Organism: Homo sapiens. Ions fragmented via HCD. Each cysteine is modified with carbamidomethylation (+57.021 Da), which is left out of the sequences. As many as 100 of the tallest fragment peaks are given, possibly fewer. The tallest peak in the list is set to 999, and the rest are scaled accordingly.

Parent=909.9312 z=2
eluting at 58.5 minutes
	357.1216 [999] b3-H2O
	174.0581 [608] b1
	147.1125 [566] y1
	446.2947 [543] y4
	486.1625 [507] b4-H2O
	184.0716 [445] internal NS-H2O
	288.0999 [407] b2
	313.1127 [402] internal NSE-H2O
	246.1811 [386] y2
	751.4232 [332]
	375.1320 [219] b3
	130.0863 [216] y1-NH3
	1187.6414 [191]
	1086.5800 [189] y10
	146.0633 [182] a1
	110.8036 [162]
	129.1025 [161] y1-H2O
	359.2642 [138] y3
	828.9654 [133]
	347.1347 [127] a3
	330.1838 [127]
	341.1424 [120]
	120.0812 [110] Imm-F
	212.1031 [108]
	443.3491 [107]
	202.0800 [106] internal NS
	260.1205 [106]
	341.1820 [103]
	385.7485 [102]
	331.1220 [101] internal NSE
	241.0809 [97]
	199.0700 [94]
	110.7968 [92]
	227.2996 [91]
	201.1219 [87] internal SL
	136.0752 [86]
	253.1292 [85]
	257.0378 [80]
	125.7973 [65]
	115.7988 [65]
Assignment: (+42.01)-MNSEQTSFTSAFSLVK (99%)
Mass error: -1.5 ppm
Protein's organism: Homo sapiens
Observed mass: 1817.848 Da
Residues whose order the peaks leave open: E4-T6, S7-F12